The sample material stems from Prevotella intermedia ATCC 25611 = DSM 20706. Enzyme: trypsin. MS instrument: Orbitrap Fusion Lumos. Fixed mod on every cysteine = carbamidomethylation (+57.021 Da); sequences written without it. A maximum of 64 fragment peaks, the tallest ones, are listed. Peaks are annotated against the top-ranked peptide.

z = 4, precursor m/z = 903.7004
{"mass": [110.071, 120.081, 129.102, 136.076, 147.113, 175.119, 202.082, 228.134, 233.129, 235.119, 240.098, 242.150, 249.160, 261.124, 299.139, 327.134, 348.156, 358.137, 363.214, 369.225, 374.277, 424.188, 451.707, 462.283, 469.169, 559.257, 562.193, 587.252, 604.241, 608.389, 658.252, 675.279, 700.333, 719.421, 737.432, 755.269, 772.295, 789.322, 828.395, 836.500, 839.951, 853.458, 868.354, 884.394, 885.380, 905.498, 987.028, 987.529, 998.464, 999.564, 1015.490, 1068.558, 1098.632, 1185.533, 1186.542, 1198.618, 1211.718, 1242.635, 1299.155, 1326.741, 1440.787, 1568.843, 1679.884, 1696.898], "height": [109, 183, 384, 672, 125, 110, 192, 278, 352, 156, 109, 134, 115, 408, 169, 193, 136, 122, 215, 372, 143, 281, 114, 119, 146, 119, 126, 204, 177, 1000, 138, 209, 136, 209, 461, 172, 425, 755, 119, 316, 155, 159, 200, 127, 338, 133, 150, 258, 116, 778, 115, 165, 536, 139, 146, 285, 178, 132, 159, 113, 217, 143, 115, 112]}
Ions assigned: 147.113 -> y1; 374.277 -> y3; 608.389 -> y5; 737.432 -> y6; 836.500 -> y7; 999.564 -> y8; 1098.632 -> y9; 1211.718 -> y10; 1326.741 -> y11; 1440.787 -> y12; 1568.843 -> y13; 1696.898 -> y14; 905.498 -> y15++; 987.028 -> y16++; 1068.558 -> y17++; 1198.618 -> y19++; 1299.155 -> y21++; 228.134 -> b2; 604.241 -> b5; 675.279 -> b6; 789.322 -> b7; 1015.490 -> b9; 129.102 -> y1-H2O; 719.421 -> y6-H2O; 1679.884 -> y14-NH3; 839.951 -> y14-H2O++; 658.252 -> b6-NH3; 772.295 -> b7-NH3; 884.394 -> b8-H2O; 885.380 -> b8-NH3; 998.464 -> b9-NH3; 202.082 -> int(NS); 233.129 -> int(PY-CO); 235.119 -> int(PH); 242.150 -> int(LQ); 261.124 -> int(PY); 299.139 -> int(YY-CO); 327.134 -> int(YY); 348.156 -> int(SPY); 358.137 -> int(QND); 363.214 -> int(PHK); 424.188 -> int(PYY); 462.283 -> int(PHKV); 587.252 -> int(PYYY); 700.333 -> int(PYYYL); 828.395 -> int(PYYYLQ); 110.071 -> immonium H; 136.076 -> immonium Y; 987.529 -> y16++ iso1
Match: LNM[Oxidation]NDANIINSPYYYLQQNDIVYVEPHKVK - 99%
PTMs: oxidation on M3 | Cleavages seen: 21 of 29 | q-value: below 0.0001 | Neutral mass: 3610.772 Da